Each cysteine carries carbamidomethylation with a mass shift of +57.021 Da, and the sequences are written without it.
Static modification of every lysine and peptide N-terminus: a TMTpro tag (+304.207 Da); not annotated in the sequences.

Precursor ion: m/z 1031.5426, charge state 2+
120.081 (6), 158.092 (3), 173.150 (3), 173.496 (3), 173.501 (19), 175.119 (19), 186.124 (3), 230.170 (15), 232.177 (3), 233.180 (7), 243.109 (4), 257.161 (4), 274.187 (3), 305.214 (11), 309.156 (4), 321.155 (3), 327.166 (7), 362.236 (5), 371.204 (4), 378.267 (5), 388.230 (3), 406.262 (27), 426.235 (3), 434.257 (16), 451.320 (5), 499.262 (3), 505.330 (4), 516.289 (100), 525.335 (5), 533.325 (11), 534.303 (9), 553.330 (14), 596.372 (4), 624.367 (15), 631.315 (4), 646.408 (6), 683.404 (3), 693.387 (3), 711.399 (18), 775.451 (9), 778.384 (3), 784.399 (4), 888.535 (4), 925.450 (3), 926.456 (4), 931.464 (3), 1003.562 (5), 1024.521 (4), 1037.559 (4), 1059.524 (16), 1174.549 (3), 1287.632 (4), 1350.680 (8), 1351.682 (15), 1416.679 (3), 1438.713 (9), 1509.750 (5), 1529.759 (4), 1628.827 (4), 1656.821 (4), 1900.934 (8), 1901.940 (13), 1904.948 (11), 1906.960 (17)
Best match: EVIEIDQFSYPVYR (secure)
Elemental formula: C90[13C]7H145N19[15N]2O28 | Precursor mass error: -1.8 ppm | Explained intensity: 50% | Bond coverage: 10 of 13 | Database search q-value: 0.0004 | Protein: RCC1 and BTB domain-containing protein 1 (Rcbtb1, A6KHE8) | Protein positions: 409-422 | Taxon: Rattus norvegicus | Measured neutral mass: 2061.071 Da | Order not shown by the fragments: S9-Y10, P11-Y13
Explained peaks: F immonium at 120.081, y1-17 at 158.092, y1 at 175.119, intact tag at 305.214, y2-17 at 321.155, a1 at 406.262, b1 at 434.257, a2 at 505.330, y4-18 at 516.289, b2 at 533.325, y4 at 534.303, b3 at 646.408, b4 at 775.451, y6 at 784.399, b5 at 888.535, y7 at 931.464, b6 at 1003.562, y8 at 1059.524, y9 at 1174.549, y10 at 1287.632, y11 at 1416.679, y12 at 1529.759, y13 at 1628.827

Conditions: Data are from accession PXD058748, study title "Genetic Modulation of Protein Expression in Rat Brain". Origin (species): Rattus norvegicus. Experimental condition: material: whole brain. For digestion, trypsin was used. MS/MS on Orbitrap Fusion, fragmentation by HCD.